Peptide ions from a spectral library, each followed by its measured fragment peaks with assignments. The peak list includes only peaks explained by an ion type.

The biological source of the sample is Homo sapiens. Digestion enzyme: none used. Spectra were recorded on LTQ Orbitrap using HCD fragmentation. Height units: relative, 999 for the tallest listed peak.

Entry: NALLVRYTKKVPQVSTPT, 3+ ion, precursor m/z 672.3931
136.075 60 imm(Y)
158.092 115 a2
186.086 97 b2
198.123 21 internal PQ-CO
199.107 69 y2-H2O
217.117 999 y2
226.117 152 internal PQ
299.170 93 b3
318.164 65 y3
325.185 107 internal VPQ
412.217 26 internal PQVS
412.253 22 b4
513.263 22 internal PQVST
594.366 27 b10^2+
643.898 63 b11^2+
667.421 20 b6
729.370 20 y7
756.453 43 b13^2+
756.955 45 b13^2+ isotope
805.988 89 b14^2+
840.497 25 b15-H2O^2+
840.996 34 b15-NH3^2+
841.492 44 b15-NH3^2+ isotope
849.504 65 b15^2+
859.001 20 y15^2+
859.503 32 y15^2+ isotope
891.022 107 b16-H2O^2+
891.522 162 b16-H2O^2+ isotope
900.027 322 b16^2+
915.543 38 y16^2+
931.531 34 b8
1059.625 51 b9
1187.720 23 b10
1286.787 66 b11
Match probability: 0.99